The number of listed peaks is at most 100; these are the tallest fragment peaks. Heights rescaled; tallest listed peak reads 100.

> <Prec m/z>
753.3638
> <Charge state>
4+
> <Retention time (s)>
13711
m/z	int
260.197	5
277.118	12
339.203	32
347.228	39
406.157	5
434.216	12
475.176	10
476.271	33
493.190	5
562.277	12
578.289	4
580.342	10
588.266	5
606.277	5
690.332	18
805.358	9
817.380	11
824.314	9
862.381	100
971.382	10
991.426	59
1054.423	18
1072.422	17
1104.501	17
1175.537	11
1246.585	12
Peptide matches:
  SYHDYGTFTPLQVAAIAALEGDQQC(+57.02)VR, 0.90
Error: -1.0 ppm
Intensity explained: 75%
Protein: Aminotransferase (alaC, Q88PN2)
Protein positions: 271-297
Neutral mass: 3009.426 Da
Order not shown by the fragments: S1-T7, P10-I16, C25-R27
Ions assigned: 339.203 (int PLQ) | 434.216 (y3) | 562.277 (y4) | 580.342 (int PLQVAA) | 588.266 (y10^2) | 690.332 (y5) | 805.358 (y6) | 817.380 (b15-18^2) | 824.314 (b7) | 862.381 (y7) | 971.382 (b8) | 991.426 (y8) | 1054.423 (b9-18) | 1072.422 (b9) | 1104.501 (y9) | 1175.537 (y10) | 1246.585 (y11)

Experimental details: Organism(s): Pseudomonas putida KT2440. Recorded for this sample: strain: PaW85 (KT2440 isogenic); material: whole cells; genotype: rluA deletion; medium: M9 glucose + casamino acids; time: mid-log phase. For digestion, trypsin was used. Tandem mass spectra were obtained on LTQ Orbitrap XL.